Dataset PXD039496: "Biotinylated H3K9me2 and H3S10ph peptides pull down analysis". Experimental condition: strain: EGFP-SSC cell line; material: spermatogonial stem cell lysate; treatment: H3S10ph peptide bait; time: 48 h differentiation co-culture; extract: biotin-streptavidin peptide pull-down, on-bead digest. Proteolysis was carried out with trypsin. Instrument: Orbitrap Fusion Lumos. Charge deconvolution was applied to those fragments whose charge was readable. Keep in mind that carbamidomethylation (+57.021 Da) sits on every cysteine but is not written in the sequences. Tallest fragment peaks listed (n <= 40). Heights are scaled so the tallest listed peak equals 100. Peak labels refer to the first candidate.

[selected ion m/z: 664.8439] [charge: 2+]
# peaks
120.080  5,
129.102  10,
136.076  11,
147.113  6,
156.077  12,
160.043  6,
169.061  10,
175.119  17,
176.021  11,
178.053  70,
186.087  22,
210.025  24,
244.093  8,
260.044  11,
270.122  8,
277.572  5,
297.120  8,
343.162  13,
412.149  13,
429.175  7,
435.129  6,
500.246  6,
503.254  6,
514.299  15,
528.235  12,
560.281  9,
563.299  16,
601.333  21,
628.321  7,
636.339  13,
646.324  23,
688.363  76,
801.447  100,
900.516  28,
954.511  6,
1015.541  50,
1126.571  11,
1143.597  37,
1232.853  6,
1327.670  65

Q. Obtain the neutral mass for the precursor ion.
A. 1327.673 Da, calculated as (m/z − 1.00728) × 2.

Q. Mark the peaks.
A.
ion	m/z
y1 +R	175.119
y4 +PLE	514.299
y5 +S	601.333
y6 +S	688.363
y7 +L	801.447
y8 +V	900.516
y9 +D	1015.541
y10 +Q	1143.597
y11++ +Q	636.339
b2 +GQ	186.087
b4 +QD	429.175
y10-NH3	1126.571
y10-H2O++	563.299
b2-NH3	169.061
b3-NH3	297.120
b4-NH3	412.149
internal QD	244.093
internal QDV	343.162

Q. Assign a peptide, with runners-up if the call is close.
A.
1. GQQDVLSSPLER (prob. 0.99)

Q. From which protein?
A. Condensin complex subunit 2 (Ncaph, Q8C156), residues 18 to 29.

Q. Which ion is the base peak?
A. You are looking at y7 at m/z 801.447, which corresponds to the last 7 residues (LSSPLER), charge 1+.